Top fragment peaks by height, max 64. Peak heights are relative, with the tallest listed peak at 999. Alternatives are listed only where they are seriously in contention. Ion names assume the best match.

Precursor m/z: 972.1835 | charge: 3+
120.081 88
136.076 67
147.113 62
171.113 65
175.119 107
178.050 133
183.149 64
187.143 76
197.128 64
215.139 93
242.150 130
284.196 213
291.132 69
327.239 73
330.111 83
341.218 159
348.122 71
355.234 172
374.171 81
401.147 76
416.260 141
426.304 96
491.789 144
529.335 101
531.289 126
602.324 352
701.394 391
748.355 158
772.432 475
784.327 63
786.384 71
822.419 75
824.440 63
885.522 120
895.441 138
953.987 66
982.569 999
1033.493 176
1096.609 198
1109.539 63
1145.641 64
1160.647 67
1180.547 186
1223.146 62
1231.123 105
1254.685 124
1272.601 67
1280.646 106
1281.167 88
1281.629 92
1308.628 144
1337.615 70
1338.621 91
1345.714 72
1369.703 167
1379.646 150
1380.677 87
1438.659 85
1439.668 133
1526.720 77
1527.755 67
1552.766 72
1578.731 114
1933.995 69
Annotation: 175.119 y1 +R, 416.260 y4 +AVA, 531.289 y5 +D, 602.324 y6 +A, 701.394 y7 +V, 772.432 y8 +A, 885.522 y9 +L, 982.569 y10 +P, 491.789 y10²⁺, 1096.609 y11 +N, 1254.685 y13 +GT, 1369.703 y14 +D, 953.987 y19²⁺, 1231.123 y24²⁺, 1280.646 y25²⁺ +V, 171.113 b2 +IG, 284.196 b3 +L, 355.234 b4 +A, 1145.641 b11, 1345.714 b13 +AE, 822.419 b16-NH3²⁺, 327.239 a4, 242.150 int(GLA), 341.218 int(GLAV)
Leading candidate: IGLAVNQQAIHAETVDGTNPLAVADAVAR - secure
Elemental formula: C125H208N38O42; Calculated mass: 2913.5308 Da; Precursor error: -0.7 ppm; Cleavages seen: 18 of 28; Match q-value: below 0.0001; Residues whose order the peaks leave open: I1-G2, N6-I10, A12-E13, T14-V15, G17-T18, A26-A28

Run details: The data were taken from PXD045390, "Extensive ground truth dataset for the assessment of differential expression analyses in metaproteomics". The sample was digested using trypsin. Data were collected with HCD fragmentation on Orbitrap Exploris 480.